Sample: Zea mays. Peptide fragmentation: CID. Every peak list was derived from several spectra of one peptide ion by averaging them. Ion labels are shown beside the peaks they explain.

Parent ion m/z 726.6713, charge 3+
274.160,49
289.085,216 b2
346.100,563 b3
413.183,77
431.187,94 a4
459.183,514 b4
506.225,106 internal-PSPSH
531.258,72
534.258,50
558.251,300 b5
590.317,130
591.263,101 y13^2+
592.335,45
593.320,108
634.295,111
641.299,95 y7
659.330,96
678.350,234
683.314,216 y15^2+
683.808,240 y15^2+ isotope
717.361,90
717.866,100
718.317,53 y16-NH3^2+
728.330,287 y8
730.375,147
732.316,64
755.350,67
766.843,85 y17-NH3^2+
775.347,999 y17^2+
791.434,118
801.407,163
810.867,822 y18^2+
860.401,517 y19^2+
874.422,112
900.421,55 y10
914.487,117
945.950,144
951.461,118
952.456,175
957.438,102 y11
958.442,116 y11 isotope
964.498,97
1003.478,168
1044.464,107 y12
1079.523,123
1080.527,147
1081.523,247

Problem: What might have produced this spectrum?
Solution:
1. (+42.01)-MDGLVAPSPSHSGATSGGGASHR (99%)

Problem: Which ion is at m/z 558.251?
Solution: m/z 558.251 represents b5, namely the first 5 residues (MDGLV), charge 1+.

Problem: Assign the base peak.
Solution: The peak at m/z 775.347 is y17^2+: the last 17 residues (PSPSHSGATSGGGASHR), charge 2+.

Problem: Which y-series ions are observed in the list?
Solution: y7, y8, y10, y11, y12, y13, y15, y17, y18 and y19.

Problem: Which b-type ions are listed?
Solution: b2, b3, b4 and b5.